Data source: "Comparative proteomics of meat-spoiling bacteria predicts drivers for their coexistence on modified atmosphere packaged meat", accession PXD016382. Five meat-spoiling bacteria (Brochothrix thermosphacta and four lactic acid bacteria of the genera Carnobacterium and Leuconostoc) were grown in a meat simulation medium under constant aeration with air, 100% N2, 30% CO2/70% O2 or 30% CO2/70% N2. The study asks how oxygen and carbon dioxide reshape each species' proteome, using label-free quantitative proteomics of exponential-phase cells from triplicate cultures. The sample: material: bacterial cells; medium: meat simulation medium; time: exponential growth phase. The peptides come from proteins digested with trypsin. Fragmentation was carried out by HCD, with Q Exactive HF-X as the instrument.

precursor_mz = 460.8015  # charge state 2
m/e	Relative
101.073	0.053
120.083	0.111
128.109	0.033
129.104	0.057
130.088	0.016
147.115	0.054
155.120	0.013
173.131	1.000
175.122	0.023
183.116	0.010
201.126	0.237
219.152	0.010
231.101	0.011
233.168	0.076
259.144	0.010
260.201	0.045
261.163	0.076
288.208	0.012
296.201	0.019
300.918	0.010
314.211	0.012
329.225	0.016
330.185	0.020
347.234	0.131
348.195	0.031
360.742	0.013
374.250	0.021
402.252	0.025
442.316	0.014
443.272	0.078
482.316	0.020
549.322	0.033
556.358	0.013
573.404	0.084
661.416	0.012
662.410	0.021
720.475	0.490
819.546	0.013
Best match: TVFLISLK
Probability: 99%
Mods: none
Elemental formula: C45H77N9O11
Theoretical neutral mass: 919.5743 Da
Cleavages seen: 6 of 7
Measured neutral mass: 919.588 Da
Peak assignments:
147.12 y1
260.20 y2
347.23 y3
573.40 y5
720.48 y6
360.74 y6^2
819.55 y7
201.13 b2
348.20 b3
129.10 y1-H2O
130.09 y1-NH3
329.23 y3-H2O
183.12 b2-H2O
330.19 b3-H2O
443.27 b4-H2O
556.36 b5-H2O
173.13 a2
233.17 internal-FL-CO
261.16 internal-FL
296.20 internal-LIS-H2O
314.21 internal-LIS
374.25 internal-FLI
120.08 Imm-F